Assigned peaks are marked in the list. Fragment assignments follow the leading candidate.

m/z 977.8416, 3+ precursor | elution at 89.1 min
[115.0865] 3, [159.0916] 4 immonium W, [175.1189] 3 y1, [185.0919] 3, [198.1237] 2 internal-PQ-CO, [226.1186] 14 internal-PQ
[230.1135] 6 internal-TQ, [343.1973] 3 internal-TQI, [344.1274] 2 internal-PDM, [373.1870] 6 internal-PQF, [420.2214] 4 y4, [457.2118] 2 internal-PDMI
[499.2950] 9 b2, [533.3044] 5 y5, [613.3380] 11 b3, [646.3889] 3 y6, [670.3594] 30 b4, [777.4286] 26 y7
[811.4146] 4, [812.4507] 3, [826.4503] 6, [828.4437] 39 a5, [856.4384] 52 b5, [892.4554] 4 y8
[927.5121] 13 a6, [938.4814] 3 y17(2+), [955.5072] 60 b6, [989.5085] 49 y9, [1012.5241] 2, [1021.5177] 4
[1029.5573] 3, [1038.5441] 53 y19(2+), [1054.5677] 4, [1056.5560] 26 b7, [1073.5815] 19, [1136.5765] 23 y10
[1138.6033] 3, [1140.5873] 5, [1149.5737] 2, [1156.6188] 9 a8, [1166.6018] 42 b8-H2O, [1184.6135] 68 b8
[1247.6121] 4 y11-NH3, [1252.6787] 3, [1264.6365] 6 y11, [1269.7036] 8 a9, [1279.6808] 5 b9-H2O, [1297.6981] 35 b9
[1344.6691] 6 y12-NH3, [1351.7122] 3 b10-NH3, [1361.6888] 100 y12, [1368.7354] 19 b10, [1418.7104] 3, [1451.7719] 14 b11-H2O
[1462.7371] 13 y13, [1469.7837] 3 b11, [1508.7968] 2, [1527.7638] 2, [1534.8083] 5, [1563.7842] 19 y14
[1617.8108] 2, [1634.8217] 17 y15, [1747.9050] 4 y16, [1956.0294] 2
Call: [TMTpro]-GHNGWVTQIATTPQFPDMILSASR
Assignment confidence: 0.99
Modified residues: a TMTpro tag on the N-terminus
Elemental formula: C124[13C]7H204N34[15N]2O38S
Calculated mass: 2930.5034 Da
Bonds covered: 20 of 23
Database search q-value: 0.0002
Observed mass: 2930.503 Da
Order not fixed by the main ion series: G1-H2, S21-S23

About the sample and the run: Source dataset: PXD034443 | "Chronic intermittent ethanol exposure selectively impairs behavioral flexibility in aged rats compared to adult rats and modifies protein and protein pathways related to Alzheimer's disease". Source organism: Rattus norvegicus. Sample details: material: hippocampus; time: young adult (8 weeks old at start); tmt mix: ethanol gavage and water gavage rats; fraction: 12. For digestion, trypsin was used. The instrument used was Q Exactive HF.